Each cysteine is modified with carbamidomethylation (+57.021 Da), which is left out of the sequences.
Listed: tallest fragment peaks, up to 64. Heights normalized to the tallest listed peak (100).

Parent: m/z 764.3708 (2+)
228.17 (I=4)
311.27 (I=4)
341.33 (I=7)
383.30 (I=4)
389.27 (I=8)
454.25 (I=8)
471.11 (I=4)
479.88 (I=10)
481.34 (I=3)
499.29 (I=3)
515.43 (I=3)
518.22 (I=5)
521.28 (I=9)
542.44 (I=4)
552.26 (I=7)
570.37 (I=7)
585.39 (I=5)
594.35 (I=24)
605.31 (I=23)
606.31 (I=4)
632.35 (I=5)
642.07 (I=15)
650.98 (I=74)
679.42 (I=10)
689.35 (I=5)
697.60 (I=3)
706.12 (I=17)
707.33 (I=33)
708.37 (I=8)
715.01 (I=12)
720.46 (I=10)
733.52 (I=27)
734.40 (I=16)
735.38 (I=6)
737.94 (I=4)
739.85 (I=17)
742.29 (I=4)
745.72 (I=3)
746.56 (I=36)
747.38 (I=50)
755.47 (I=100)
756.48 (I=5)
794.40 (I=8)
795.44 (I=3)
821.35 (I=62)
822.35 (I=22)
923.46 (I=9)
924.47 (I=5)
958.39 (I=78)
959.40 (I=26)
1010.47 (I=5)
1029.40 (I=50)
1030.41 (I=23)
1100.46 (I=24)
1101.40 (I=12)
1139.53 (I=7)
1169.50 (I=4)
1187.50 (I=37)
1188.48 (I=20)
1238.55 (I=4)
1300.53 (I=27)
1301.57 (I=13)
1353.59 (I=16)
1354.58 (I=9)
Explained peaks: nothing assigned
Potential peptides: not identified
Precursor neutral mass: 1526.727 Da

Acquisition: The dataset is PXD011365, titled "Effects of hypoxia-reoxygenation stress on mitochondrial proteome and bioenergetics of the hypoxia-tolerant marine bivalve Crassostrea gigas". The sample under study is from Magallana gigas. Sample conditions: material: gill mitochondria; extract: phosphoprotein-enriched mitochondrial proteins. Digestion protease: trypsin. Note that fragmentation was by CID. Fragments were measured at unit resolution, so match them within 0.5 m/z.